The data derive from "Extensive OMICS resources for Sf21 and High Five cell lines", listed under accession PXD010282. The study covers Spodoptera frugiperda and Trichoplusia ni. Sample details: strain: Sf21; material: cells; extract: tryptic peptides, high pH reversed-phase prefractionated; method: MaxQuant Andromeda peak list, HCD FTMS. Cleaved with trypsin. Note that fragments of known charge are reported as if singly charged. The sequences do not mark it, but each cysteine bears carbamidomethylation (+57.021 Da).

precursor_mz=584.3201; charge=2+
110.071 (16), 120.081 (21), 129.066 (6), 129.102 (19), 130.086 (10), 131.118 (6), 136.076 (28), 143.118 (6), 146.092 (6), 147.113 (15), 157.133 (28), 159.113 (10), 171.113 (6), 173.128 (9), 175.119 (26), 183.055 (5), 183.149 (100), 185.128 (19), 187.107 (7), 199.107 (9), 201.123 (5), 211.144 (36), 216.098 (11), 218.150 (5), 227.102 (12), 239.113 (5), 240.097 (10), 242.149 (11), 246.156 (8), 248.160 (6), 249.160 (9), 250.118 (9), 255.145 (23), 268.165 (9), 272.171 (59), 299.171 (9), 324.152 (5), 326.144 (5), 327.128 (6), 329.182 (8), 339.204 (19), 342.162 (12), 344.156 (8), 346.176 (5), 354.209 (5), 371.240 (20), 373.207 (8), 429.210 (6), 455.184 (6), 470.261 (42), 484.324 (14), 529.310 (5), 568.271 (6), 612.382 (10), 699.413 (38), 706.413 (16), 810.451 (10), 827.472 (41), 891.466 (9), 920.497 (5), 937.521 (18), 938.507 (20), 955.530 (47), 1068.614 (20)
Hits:
1) IANYPFTTIK - 0.45
Measured neutral mass: 1166.626 Da
Annotated peaks: 147.113 = y1 | 706.413 = y6 | 185.128 = b2 | 299.171 = b3 | 129.102 = y1-H2O | 130.086 = y1-NH3 | 157.133 = a2 | 120.081 = immonium F | 136.076 = immonium Y